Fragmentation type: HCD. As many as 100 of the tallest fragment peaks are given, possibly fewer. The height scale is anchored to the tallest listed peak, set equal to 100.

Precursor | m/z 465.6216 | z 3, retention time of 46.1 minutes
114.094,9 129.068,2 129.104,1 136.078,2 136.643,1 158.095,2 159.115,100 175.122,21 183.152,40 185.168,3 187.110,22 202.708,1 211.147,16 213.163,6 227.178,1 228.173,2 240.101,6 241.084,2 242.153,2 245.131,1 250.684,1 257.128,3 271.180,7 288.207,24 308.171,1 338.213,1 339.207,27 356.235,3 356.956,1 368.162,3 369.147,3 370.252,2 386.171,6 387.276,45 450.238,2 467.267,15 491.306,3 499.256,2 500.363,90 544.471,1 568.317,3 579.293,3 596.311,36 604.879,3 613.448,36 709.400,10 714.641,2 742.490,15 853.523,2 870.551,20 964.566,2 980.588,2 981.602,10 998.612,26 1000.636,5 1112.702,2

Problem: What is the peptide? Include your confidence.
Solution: SVPIQQEILVLR - secure, 99%

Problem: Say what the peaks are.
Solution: {"y1": 175.122, "y2": 288.207, "y3": 387.276, "y4": 500.363, "y4++": 250.684, "y5": 613.448, "y6": 742.490, "y7": 870.551, "y8": 998.612, "y10++": 604.879, "b2": 187.110, "y1-NH3": 158.095, "y2-NH3": 271.180, "y3-NH3": 370.252, "y7-NH3": 853.523, "a2": 159.115, "PI-CO internal": 183.152, "LV-CO internal": 185.168, "PI internal": 211.147, "LV internal": 213.163, "IL internal": 227.178, "IQ internal": 242.153, "QQ internal": 257.128, "PIQ internal": 339.207, "QQE-H2O internal": 368.162, "QQE internal": 386.171, "PIQQ internal": 467.267, "IQQE internal": 499.256, "PIQQE internal": 596.311, "PIQQEI internal": 709.400}